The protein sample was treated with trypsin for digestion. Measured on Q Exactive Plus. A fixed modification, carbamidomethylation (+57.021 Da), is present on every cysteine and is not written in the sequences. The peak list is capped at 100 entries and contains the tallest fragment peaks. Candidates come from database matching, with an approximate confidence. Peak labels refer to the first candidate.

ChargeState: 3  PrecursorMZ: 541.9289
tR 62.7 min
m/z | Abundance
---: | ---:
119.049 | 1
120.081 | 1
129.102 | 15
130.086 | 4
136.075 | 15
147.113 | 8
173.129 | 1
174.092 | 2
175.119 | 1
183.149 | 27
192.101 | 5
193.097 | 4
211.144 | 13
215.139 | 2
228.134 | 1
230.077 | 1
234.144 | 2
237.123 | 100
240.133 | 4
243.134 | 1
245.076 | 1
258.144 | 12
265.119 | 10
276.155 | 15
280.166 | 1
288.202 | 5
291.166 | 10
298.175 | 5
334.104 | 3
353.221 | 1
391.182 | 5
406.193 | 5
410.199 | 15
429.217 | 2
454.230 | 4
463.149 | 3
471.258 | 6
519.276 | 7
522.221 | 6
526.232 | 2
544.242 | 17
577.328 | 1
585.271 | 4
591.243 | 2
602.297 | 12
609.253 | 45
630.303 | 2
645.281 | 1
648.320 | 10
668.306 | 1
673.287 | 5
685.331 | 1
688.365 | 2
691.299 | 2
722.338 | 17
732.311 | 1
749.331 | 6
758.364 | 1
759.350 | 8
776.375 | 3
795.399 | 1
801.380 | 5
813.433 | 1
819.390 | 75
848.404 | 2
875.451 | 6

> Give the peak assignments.
129.10	y1-H2O
130.09	y1-NH3
147.11	y1
234.14	y2
291.17	y3
406.19	y4
429.22	y8-H2O 2+
454.23	b4-NH3
471.26	b4
519.28	y5
544.24	b9-H2O 2+
585.27	b5-NH3
602.30	b5
630.30	y6-H2O
648.32	y6
685.33	b6-CH4SO
732.31	b6-NH3
749.33	b6
758.36	y7-H2O
759.35	y7-NH3
776.38	y7
848.40	b7
875.45	y8

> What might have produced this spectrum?
- KIDNMM[+15.9949]VQELDGSK 99%

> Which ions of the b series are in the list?
b4, b5, b6 and b7.

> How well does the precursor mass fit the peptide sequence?
Calc. m/z 541.9287, error +0.3 ppm.